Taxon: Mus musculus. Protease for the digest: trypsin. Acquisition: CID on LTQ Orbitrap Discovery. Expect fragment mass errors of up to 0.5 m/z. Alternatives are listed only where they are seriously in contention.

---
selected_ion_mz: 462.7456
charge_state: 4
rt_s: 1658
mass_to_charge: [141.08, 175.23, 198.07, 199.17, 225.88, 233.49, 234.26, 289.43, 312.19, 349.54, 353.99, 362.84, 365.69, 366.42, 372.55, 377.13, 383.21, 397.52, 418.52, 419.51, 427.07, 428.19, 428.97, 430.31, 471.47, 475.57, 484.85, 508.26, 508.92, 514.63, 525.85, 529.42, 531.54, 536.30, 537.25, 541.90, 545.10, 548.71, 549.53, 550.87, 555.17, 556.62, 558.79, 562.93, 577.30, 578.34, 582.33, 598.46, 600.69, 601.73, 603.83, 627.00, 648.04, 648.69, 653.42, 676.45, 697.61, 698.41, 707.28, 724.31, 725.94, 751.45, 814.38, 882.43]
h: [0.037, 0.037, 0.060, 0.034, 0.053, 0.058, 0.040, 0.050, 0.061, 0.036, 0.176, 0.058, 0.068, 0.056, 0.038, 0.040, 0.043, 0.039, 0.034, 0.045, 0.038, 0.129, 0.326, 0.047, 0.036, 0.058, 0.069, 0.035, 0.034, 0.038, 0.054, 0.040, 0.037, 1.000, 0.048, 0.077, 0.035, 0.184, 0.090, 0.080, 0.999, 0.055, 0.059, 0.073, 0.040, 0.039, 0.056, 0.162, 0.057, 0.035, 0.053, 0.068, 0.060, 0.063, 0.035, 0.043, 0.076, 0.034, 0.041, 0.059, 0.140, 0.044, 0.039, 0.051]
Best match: [Carbamidomethyl]-GKPDVVVKEDEEYKR (55%); alternatively GK[Carbamidomethyl]PDVVVKEDEEYKR (5%); alternatively GKPD[Carbamidomethyl]VVVKEDEEYKR (5%); alternatively something else (35%)
These differ only in where the modification sits.
Explained peaks, assuming the first: [(175.23, "y1"), (312.19, "a3"), (536.30, "y13+++ or b5-H2O"), (548.71, "y8++"), (598.46, "y9++"), (653.42, "b6"), (724.31, "y5")]